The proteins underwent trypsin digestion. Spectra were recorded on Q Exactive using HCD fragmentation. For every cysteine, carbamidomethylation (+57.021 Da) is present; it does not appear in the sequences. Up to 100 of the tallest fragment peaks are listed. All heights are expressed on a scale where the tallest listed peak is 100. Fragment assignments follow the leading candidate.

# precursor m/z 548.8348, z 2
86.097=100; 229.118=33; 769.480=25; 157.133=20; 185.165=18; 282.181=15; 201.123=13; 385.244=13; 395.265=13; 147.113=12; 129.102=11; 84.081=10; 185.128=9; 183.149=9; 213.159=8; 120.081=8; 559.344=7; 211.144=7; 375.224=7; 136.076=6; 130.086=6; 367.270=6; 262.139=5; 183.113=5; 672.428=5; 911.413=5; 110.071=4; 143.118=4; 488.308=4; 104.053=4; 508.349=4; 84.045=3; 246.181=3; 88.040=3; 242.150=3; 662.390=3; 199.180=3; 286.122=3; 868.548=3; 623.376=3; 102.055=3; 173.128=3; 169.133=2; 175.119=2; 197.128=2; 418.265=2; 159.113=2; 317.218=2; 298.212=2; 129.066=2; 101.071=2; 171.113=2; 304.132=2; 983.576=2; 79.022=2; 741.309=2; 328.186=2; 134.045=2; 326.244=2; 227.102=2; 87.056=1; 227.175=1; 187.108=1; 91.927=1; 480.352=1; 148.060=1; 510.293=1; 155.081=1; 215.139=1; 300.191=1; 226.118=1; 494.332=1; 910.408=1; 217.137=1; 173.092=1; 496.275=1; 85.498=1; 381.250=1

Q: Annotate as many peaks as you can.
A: y1 +K at 147.113, y2 +D at 262.139, y3 +I at 375.224, y4 +I at 488.308, y5 +A at 559.344, y6 +L at 672.428, y7 +P at 769.480, y7²⁺ at 385.244, y8 +V at 868.548, y9 +D at 983.576, b2 +LD at 229.118, b3 +V at 328.186, y1-H2O at 129.102, y1-NH3 at 130.086, a2 at 201.123, a3 at 300.191, LA-CO internal at 157.133, VP-CO internal at 169.133, PL-CO internal at 183.149, LA internal at 185.128, VP internal at 197.128, II-CO internal at 199.180, PL internal at 211.144, II internal at 227.175, PLA internal at 282.181, LAI internal at 298.212, VPLA internal at 381.250, PLAI internal at 395.265, PLAII internal at 508.349, PLAIID internal at 623.376, imm. K-NH3 at 84.081, imm. L/I at 86.097, imm. D at 88.040

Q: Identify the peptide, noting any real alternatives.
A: LDVPLAIIDK
How sure: 99%

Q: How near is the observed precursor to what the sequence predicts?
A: From the calculated m/z, 548.8343, an error of +1.0 ppm follows.